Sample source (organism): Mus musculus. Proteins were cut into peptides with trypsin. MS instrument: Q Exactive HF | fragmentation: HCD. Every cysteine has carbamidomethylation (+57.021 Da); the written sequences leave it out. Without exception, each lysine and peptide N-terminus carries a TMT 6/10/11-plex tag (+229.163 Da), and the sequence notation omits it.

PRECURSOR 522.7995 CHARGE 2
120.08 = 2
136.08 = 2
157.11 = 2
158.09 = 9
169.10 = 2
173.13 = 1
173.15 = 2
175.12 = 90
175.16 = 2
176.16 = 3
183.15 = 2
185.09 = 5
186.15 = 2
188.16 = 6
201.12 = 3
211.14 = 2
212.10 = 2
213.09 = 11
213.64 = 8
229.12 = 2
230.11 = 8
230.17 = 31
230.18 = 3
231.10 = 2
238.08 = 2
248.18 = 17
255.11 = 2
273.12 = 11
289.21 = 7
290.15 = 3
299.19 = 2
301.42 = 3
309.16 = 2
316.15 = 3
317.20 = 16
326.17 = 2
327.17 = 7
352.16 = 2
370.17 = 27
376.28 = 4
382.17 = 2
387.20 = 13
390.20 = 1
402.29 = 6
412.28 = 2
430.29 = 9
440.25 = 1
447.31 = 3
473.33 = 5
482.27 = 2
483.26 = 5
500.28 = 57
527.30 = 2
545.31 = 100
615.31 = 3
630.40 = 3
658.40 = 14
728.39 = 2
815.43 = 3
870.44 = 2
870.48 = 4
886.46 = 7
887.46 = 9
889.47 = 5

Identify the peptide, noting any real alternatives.
SLDLPDR (prob. 0.99)

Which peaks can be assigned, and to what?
[(157.11, "y1-H2O"), (158.09, "y1-NH3"), (175.12, "y1"), (183.15, "int. LP-CO"), (185.09, "int. PD-CO"), (201.12, "int. LD-CO"), (211.14, "int. LP"), (213.09, "int. PD"), (229.12, "int. LD"), (230.17, "intact tag"), (273.12, "y2-NH3"), (289.21, "a1"), (290.15, "y2"), (317.20, "b1"), (326.17, "int. DLP"), (370.17, "y3-NH3"), (387.20, "y3"), (402.29, "a2"), (412.28, "b2-H2O"), (430.29, "b2"), (482.27, "y4-H2O"), (483.26, "y4-NH3"), (500.28, "y4"), (527.30, "b3-H2O"), (545.31, "b3"), (615.31, "y5"), (630.40, "a4"), (658.40, "b4"), (728.39, "y6"), (870.48, "b6")]

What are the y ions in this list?
y1, y2, y3, y4, y5 and y6.

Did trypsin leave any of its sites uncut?
None present.

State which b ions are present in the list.
b1, b2, b3, b4 and b6.

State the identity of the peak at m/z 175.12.
For m/z 175.12, the assignment is y1: the last residue (R), charge 1+.